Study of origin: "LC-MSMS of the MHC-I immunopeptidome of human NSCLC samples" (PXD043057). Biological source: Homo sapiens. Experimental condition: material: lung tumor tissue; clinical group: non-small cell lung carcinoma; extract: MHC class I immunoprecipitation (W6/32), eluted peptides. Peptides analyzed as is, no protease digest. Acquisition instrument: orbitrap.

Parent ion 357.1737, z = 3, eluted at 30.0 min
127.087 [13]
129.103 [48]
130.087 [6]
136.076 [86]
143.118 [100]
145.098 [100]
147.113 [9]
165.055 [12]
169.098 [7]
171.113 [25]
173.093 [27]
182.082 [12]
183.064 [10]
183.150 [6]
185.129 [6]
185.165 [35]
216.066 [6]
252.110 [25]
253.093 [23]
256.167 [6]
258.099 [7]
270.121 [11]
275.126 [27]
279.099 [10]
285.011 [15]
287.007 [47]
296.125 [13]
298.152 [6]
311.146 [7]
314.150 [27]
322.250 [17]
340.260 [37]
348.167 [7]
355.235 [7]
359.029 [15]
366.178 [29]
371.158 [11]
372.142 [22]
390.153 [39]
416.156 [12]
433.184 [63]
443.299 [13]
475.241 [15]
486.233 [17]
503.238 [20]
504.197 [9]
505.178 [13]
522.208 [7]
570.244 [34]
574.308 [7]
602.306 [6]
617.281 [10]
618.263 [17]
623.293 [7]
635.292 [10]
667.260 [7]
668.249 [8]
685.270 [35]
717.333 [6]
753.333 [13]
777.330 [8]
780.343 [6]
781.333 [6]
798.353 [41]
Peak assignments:
136.076 → imm Y
145.098 → a2
173.093 → b2
182.082 → y1
279.099 → y2-17
296.125 → y2
366.178 → int IDH
390.153 → int DHH
416.156 → y3-17
433.184 → y3
503.238 → int IDHH
504.197 → int DHHN
570.244 → y4
667.260 → y5-18
668.249 → y5-17
685.270 → y5
780.343 → y6-18
781.333 → y6-17
798.353 → y6
Best match: TAVIDHHNY (prob. 99%)
Modifications: none | Elemental formula: C47H68N14O15 | Calculated mass: 1068.4989 Da | Mass error: +0.4 ppm | Bonds covered: 7 of 8 | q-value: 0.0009 | Observed mass: 1068.499 Da | Residues the ladder does not order: T1-A2